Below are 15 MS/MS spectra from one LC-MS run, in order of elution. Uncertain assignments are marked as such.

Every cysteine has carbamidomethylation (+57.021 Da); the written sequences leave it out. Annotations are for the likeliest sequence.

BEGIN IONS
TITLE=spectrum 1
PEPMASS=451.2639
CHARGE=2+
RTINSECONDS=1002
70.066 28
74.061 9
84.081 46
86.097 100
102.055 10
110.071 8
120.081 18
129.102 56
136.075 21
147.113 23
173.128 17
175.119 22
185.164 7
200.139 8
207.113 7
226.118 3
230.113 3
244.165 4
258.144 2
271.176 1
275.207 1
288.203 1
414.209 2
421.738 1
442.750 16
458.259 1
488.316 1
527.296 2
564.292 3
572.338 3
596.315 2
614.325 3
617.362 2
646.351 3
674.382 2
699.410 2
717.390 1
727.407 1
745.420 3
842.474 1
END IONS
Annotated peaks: y1 175.119 | y2 288.203 | y5 617.362 | y6 674.382 | y7 745.420 | b5 527.296 | b6 614.325 | b7 727.407 | y2-NH3 271.176 | b6-H2O 596.315 | a7 699.410 | prec-NH3++ 442.750 | immonium L/I 86.097
Peptide call: RAGIQ[Deamidated]SLR
Assignment confidence: highly likely, 85%
Next best: none in contention
Elemental formula: C37H68N14O12
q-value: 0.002

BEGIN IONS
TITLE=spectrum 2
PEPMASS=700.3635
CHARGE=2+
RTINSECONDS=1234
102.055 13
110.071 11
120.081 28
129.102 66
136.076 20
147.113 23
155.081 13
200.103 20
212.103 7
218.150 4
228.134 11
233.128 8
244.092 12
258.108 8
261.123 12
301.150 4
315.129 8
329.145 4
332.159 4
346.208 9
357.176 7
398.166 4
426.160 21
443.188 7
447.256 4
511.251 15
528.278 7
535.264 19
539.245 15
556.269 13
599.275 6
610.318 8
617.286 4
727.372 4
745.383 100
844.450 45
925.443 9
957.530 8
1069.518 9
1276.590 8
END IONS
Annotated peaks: y1 147.113 | y2 218.150 | y4 346.208 | y5 447.256 | y8 745.383 | y9 844.450 | y10 957.530 | b3 200.103 | b4 329.145 | b5 443.188 | b6 556.269 | y1-H2O 129.102 | y8-H2O 727.372 | b5-NH3 426.160 | b6-NH3 539.245 | a4 301.150 | a6 528.278 | int(PN) 212.103 | int(NI) 228.134 | int(Q[Deamidated]N) 244.092 | int(GAQ[Deamidated]) 258.108 | int(AQ[Deamidated]N) 315.129 | int(Q[Deamidated]NI) 357.176
Peptide call: AGAQ[Deamidated]NIVPNSTGAAK
Assignment confidence: almost certain, 98%
Next best: none in contention
Elemental formula: C58H98N18O22

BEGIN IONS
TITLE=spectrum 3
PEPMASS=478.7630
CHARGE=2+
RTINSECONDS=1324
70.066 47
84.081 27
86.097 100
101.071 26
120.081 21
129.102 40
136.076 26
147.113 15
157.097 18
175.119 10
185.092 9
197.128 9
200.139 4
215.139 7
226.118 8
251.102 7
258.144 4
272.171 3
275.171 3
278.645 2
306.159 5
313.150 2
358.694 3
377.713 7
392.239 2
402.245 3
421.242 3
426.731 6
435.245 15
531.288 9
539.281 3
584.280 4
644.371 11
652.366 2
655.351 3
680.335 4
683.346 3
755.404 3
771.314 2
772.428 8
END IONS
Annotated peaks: y1 175.119 | y3 402.245 | y4 531.288 | y5 644.371 | y6 772.428 | y7++ 435.245 | b2 185.092 | b3 313.150 | y6-NH3 755.404 | y6-H2O++ 377.713 | y7-NH3++ 426.731 | a2 157.097 | int(PQ) 226.118 | immonium P 70.066 | immonium L/I 86.097 | immonium Q 101.071
Peptide call: SPQLENLR
Assignment confidence: highly likely, 85%
Next best: none in contention
Elemental formula: C40H69N13O14

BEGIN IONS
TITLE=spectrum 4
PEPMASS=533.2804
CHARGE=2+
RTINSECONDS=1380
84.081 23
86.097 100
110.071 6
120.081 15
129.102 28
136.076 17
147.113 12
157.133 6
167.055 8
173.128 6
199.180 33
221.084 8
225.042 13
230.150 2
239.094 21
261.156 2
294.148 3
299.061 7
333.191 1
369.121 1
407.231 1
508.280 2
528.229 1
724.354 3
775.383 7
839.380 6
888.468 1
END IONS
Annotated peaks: y1 147.113 | y6 724.354 | y7 839.380 | y1-H2O 129.102 | a2 199.180 | immonium K-NH3 84.081 | immonium L/I 86.097 | immonium Y 136.076
Peptide call: LLDYN[Deamidated]TTPK
Assignment confidence: less likely, 35%
Next best: IISESEIM[Oxidation]K (less likely, 15%)
The evidence is split between these peptides.

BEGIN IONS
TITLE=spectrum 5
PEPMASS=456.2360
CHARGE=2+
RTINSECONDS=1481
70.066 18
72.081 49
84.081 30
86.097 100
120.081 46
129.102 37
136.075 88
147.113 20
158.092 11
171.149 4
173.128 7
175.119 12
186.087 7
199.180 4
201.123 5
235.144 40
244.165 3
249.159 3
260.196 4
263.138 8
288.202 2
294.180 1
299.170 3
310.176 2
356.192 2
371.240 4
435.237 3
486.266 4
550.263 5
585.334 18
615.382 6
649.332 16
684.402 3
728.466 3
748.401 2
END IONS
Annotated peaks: y1 175.119 | y2 288.202 | y3 435.237 | y4 550.263 | y5 649.332 | y6 748.401 | b2 263.138 | y1-NH3 158.092 | y3-CH4SO 371.240 | y4-CH4SO 486.266 | y5-CH4SO 585.334 | y6-CH4SO 684.402 | a2 235.144 | immonium V 72.081 | immonium L/I 86.097 | immonium Y 136.075
Peptide call: YVVDM[Oxidation]IR
Assignment confidence: highly likely, 95%
Next best: none in contention
Elemental formula: C40H66N10O12S
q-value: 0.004

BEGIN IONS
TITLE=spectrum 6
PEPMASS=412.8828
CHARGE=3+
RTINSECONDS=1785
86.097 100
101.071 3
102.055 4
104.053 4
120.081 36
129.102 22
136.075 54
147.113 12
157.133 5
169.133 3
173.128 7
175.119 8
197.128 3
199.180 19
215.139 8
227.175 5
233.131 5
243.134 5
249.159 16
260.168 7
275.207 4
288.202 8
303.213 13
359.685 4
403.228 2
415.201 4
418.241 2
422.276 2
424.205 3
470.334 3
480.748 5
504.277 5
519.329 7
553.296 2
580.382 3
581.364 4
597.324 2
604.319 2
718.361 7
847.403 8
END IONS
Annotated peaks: y1 147.113 | y2 275.207 | y4 519.329 | y4++ 260.168 | b7++ 415.201 | y1-H2O 129.102 | immonium L/I 86.097 | immonium M 104.053
Peptide call: KTSHDM[Oxidation]LMKK with an M+2 precursor
Assignment confidence: about even, 40%
Next best: none in contention

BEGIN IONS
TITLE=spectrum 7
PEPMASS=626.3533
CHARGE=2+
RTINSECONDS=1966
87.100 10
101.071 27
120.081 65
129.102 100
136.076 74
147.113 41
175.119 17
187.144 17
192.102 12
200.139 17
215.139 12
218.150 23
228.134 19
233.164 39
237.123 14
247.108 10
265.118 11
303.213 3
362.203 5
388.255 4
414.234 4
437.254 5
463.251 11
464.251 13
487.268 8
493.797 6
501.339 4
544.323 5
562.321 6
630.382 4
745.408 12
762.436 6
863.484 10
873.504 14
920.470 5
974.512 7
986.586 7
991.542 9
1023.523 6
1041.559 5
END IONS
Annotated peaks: y1 147.113 | y4 501.339 | y5 630.382 | y6 745.408 | y7 873.504 | y7++ 437.254 | b2 215.139 | y1-H2O 129.102 | a2 187.144 | immonium Q 101.071 | immonium Y 136.076
Peptide call: TLYKDEQLLK with an M+1 precursor
Assignment confidence: almost certain, 99%
Next best: none in contention
Elemental formula: C57H95N13O18
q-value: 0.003

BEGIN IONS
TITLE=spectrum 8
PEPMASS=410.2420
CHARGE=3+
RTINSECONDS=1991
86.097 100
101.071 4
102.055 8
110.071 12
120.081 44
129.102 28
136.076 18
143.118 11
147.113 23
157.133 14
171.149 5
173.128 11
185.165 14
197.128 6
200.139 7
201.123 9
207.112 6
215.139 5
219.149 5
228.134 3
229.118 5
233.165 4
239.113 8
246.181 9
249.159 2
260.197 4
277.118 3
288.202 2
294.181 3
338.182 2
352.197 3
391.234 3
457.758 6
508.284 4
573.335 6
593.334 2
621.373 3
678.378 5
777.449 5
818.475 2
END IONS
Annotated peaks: y1 147.113 | y2 294.181 | y7 777.449 | y8++ 457.758 | y9++ 508.284 | b6 621.373 | y1-H2O 129.102 | a2 185.165 | int(LT-H2O) 197.128 | int(LT) 215.139 | int(IGG) 228.134 | int(TH) 239.113 | int(LTH) 352.197 | immonium L/I 86.097 | immonium Q 101.071 | immonium H 110.071 | immonium F 120.081
Peptide call: VLTHIGGQKFK with an M+1 precursor
Assignment confidence: about even, 60%
Next best: none in contention

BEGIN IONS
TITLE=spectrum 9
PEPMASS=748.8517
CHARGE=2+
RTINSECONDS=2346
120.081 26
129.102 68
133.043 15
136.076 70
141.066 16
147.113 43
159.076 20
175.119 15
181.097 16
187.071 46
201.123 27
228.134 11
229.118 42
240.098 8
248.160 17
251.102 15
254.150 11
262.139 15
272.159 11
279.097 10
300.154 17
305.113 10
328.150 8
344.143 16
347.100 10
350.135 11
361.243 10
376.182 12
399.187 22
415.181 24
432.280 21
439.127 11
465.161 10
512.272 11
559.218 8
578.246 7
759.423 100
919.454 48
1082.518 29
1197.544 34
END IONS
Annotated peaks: y1 147.113 | y2 248.160 | y3 361.243 | y4 432.280 | y7 759.423 | y8 919.454 | y9 1082.518 | y10 1197.544 | b2 187.071 | b3 300.154 | b4 415.181 | b5 578.246 | y1-H2O 129.102 | a2 159.076 | a3 272.159 | int(DI-CO) 201.123 | int(DI) 229.118 | int(DY-CO) 251.102 | int(DY) 279.097 | int(PTE) 328.150 | int(DID) 344.143 | int(PTEA) 399.187 | int(DYC) 439.127 | int(PTEAL) 512.272 | immonium C(cam) 133.043 | immonium Y 136.076
Peptide call: ADIDYCPTEALTK
Assignment confidence: more likely than not, 75%
Next best: none in contention

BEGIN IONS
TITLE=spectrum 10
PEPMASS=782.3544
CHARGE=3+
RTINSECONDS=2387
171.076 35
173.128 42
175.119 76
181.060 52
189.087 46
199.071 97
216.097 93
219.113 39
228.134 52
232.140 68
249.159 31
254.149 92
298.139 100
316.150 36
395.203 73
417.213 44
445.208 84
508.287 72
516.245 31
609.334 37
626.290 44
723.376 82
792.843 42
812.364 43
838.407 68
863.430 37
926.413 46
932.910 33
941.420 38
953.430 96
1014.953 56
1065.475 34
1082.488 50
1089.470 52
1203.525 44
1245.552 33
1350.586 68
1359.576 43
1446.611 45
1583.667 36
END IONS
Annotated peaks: y1 175.119 | y2 232.140 | y3 395.203 | y4 508.287 | y5 609.334 | y6 723.376 | y7 838.407 | y8 953.430 | y11 1359.576 | y12 1446.611 | y13 1583.667 | y16++ 941.420 | y17++ 1014.953 | b3 316.150 | y16-NH3++ 932.910 | b2-H2O 199.071 | b3-H2O 298.139 | b4-H2O 445.208 | b5-H2O 516.245 | b10-H2O 1082.488 | b11-H2O 1245.552 | a2 189.087 | int(NT) 216.097 | int(FA) 219.113 | int(VQ) 228.134
Peptide call: ESVFAVQHSDYQDDNTLYGR with an M+1 precursor
Assignment confidence: almost certain, 99%
Next best: none in contention
Elemental formula: C101H146N28O37
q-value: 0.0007

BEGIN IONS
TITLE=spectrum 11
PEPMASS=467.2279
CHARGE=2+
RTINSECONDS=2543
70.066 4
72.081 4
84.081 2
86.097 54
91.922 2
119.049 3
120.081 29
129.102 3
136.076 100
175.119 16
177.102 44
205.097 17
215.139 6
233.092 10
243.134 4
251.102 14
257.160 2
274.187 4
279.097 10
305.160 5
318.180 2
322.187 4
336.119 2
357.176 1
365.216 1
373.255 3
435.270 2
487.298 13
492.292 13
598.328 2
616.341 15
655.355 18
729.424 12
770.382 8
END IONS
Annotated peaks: y1 175.119 | y2 322.187 | y3 435.270 | y4 492.292 | y5 655.355 | y6 770.382 | b2 279.097 | y2-NH3 305.160 | a2 251.102 | int(GIF) 318.180 | int(DYG) 336.119 | immonium L/I 86.097 | immonium F 120.081 | immonium Y 136.076
Peptide call: YDYGIFR
Assignment confidence: almost certain, 99%
Next best: none in contention
Elemental formula: C45H60N10O12
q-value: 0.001

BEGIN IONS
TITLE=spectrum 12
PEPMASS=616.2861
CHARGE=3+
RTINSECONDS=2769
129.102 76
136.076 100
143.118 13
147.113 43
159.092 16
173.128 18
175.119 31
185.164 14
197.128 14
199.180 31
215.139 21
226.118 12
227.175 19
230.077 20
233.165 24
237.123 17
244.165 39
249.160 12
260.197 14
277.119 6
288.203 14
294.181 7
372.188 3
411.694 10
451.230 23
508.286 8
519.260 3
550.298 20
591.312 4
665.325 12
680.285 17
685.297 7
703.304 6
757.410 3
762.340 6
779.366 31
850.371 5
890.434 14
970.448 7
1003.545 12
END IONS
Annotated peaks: y1 175.119 | b5 703.304 | y14-H2O++ 850.371 | b5-H2O 685.297 | immonium Y 136.076
Peptide call: KYYTM[Oxidation]VIN[Deamidated]PEGENDR with an M+1 precursor
Assignment confidence: less likely, 25%
Next best: KYYTM[Oxidation]VINPEGENDR with an M+2 precursor (less likely, 10%); KYYTM[Oxidation]VINPEGEN[Deamidated]DR with an M+1 precursor (less likely, 5%)
The extra dalton could be deamidation or an isotope peak.

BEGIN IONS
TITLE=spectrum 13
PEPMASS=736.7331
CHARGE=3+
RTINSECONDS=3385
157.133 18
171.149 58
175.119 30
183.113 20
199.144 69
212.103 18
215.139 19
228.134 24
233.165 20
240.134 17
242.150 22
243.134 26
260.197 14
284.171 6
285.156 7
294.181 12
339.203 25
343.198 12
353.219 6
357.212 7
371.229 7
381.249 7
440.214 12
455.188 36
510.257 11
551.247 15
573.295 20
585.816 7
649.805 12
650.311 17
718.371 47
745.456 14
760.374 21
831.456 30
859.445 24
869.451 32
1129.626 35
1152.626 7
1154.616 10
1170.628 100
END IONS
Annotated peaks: y2 284.171 | y6 760.374 | y7 859.445 | y10 1170.628 | y10++ 585.816 | y16++ 869.451 | b2 199.144 | y10-H2O 1152.626 | b4-H2O 381.249 | a2 171.149 | int(APA) 240.134 | int(VISA) 371.229 | int(NDLP) 440.214 | int(PAGND) 455.188
Peptide call: VVISAPAGNDLPTIVFNTNHK with an M+1 precursor
Assignment confidence: highly likely, 90%
Next best: none in contention
Elemental formula: C99H159N27O30
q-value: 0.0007

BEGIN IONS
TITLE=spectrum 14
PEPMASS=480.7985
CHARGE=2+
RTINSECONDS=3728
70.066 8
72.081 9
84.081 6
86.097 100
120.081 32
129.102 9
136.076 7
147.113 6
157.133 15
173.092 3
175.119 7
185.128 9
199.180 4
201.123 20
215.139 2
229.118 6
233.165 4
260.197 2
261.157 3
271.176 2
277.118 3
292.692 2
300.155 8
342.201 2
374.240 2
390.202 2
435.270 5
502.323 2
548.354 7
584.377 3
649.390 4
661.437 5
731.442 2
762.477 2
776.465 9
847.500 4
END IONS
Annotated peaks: y1 175.119 | y3 435.270 | y4 548.354 | y5 661.437 | y6 776.465 | y7 847.500 | b2 185.128 | b3 300.155 | y2-NH3 271.176 | a2 157.133 | int(DI-CO) 201.123 | int(DI) 229.118 | int(IF-CO) 233.165 | int(IF) 261.157 | int(DII) 342.201 | int(IIF) 374.240 | immonium L/I 86.097 | immonium F 120.081
Peptide call: IADIIFLR
Assignment confidence: almost certain, 99%
Next best: none in contention
Elemental formula: C46H77N11O11
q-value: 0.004

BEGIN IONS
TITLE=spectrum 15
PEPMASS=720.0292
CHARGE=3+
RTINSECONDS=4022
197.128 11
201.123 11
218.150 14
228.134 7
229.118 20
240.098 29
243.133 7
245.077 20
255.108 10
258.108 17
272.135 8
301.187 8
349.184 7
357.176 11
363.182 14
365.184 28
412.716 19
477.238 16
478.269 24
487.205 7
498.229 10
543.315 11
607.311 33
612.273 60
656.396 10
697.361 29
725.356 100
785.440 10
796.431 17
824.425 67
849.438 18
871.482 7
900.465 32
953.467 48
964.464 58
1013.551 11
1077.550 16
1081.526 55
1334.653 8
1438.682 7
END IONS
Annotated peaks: b7 796.431
Peptide call: AKPEEQIKPEEEPRSNM[Oxidation]K with an M+2 precursor
Assignment confidence: less likely, 25%
Next best: TTPSYVAFTDTDRLIGDSAK (less likely, 5%)
The evidence is split between these peptides.

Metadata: Protein digestion was performed with trypsin. The experiment used Q Exactive HF as its mass spectrometer.